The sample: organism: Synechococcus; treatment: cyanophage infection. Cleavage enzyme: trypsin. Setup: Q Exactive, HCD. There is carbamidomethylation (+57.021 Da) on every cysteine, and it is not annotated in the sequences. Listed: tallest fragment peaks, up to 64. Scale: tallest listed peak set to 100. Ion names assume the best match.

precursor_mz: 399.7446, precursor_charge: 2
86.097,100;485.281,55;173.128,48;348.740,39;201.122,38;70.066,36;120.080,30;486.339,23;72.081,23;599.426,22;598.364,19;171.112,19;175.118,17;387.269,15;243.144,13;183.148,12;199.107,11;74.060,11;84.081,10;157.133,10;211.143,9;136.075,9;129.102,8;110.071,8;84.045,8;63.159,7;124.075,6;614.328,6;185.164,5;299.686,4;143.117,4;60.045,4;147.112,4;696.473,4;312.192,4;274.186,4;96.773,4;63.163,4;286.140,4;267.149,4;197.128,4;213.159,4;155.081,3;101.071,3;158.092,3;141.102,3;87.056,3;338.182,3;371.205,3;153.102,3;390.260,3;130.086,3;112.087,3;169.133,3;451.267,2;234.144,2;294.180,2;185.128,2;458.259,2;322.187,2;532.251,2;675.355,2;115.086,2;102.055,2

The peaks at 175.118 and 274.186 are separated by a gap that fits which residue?
Gap 99.068: valine (V), residue mass 99.068.

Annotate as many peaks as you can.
[(60.045, "a_1"), (70.066, "immonium P"), (72.081, "immonium V"), (86.097, "immonium L/I"), (87.056, "immonium N"), (112.087, "immonium R-NH3"), (158.092, "y_1-NH3"), (173.128, "a_2"), (175.118, "y_1"), (183.148, "internal-LP-CO"), (201.122, "b_2"), (211.143, "internal-LP"), (243.144, "y_4++"), (274.186, "y_2"), (299.686, "y_5++"), (371.205, "y_3-NH3"), (485.281, "y_4"), (598.364, "y_5")]

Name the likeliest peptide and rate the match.
SLLPNVR
Confidence in the match: probable, 95%
Further peaks fit a co-eluting peptide: TPLVLVR, charge 2, m/z 399.27; its peaks: b_2 199.107, b_3 312.192, y_3 387.269, y_4 486.339, y_6 696.473